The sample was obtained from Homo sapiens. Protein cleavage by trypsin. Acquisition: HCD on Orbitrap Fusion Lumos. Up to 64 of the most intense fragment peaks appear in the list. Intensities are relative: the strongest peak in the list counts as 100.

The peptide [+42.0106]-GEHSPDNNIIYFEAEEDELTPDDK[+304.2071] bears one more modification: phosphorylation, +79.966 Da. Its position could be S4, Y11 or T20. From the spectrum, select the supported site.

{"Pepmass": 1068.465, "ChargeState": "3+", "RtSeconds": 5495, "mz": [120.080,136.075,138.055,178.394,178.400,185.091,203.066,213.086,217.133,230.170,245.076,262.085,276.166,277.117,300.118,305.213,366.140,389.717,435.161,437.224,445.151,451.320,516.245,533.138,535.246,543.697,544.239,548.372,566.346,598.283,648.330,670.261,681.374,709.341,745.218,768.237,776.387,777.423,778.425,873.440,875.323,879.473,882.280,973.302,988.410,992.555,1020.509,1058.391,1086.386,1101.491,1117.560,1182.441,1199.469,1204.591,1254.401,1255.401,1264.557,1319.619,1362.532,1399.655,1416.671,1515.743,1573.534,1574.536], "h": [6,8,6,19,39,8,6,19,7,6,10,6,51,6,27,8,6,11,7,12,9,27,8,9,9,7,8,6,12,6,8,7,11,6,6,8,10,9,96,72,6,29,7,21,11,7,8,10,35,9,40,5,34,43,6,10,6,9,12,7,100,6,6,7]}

The site turns out to be S4: [+42.0106]-GEHS[+79.9663]PDNNIIYFEAEEDELTPDDK[+304.2071]. It is S4, and not Y11, that fits b8 at 973.302, b9 at 1086.386 and b10 at 1199.469. S4 accounts for y5 at 879.473, b9 at 1086.386 and b10 at 1199.469, which T20 cannot do.

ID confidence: very high, 99%
Peak assignments: 778.425 [y4], 1086.386 [b9], 1199.469 [b10], 879.473 [y5], 451.320 [y1], 973.302 [b8], 566.346 [y2], 1362.532 [b11], 389.717 [y4²⁺], 988.410 [b9-H3PO4], 681.374 [y3], 1058.391 [a9], 1101.491 [b10-H3PO4], 533.138 [b4], 136.075 [imm. Y], 305.213 [cleaved tag], 435.161 [b4-H3PO4], 992.555 [y6], 543.697 [b9²⁺], 120.080 [imm. F], 1264.557 [b11-H3PO4], 366.140 [b3], 745.218 [b6], 875.323 [b8-H3PO4], 1182.441 [b10-NH3]